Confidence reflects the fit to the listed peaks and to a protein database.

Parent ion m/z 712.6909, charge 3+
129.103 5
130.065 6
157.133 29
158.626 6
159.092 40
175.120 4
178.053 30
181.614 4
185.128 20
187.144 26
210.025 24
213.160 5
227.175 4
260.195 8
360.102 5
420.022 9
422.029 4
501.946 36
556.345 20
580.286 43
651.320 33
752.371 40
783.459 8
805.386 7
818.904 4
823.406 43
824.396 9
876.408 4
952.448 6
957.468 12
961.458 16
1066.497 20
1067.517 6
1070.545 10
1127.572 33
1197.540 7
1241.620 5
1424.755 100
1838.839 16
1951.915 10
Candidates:
1) TITDRQGNALGWATAGGSGFR 0.90
Modifications: none; Formula: C91H142N30O30; Theoretical neutral mass: 2135.0508 Da; Intensity explained: 53%; Taxon: Escherichia coli; Peptide ends: one end was not made by the enzyme; Order not fixed by the main ion series: T1-I2, T3-A9, G16-F20
Assignments: {"157.13": "int(AL-CO)", "159.09": "imm. W", "175.12": "y1", "185.13": "int(AL)", "187.14": "a2", "580.29": "y6", "651.32": "y7", "752.37": "y8", "805.39": "y9-H2O", "823.41": "y9", "952.45": "y19-H2O++", "957.47": "b9", "961.46": "y19++", "1066.50": "y11", "1070.55": "b10", "1127.57": "b11"}

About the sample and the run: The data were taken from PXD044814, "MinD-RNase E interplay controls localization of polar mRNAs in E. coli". The sample was sourced from Escherichia coli. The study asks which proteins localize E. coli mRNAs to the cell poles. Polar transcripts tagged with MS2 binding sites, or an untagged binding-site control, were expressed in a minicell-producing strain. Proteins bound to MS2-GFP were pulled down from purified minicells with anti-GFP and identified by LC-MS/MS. Sample conditions: strain: chi1488 (minicell-producing); material: minicells (cell poles); extract: anti-GFP pull-down of MS2-GFP-bound RNA, on-bead tryptic digest. The protease here was trypsin. Instrument = Q Exactive Plus. The peak lists were processed by MaxQuant, which moves fragments of known charge to their 1+ m/z.